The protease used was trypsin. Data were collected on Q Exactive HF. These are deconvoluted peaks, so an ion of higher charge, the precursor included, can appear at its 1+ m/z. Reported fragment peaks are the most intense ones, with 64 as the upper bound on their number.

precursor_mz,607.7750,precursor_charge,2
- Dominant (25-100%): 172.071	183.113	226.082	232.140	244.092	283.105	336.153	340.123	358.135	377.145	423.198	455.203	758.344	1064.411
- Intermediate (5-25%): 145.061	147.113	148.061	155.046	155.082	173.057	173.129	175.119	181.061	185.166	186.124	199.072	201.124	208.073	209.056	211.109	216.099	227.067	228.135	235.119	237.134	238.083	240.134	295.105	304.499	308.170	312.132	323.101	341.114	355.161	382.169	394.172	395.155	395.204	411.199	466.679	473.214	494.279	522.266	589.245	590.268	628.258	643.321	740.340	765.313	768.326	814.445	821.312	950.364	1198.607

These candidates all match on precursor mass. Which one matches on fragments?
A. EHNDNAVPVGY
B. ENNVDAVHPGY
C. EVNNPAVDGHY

Answer: B
Series b and y, matched ions: 0 for A, 6 for B and 2 for C.

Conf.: near certain, 99%
Peaks accounted for:
m/z 336.153: y3
m/z 423.198: internal DAVH
m/z 758.344: y7
m/z 226.082: b2-H2O
m/z 244.092: b2
m/z 340.123: b3-H2O
m/z 455.203: y4-H2O
m/z 358.135: b3
m/z 308.170: internal AVH
m/z 473.214: y4
m/z 216.099: a2
m/z 643.321: y6
m/z 227.067: b2-NH3
m/z 740.340: y7-H2O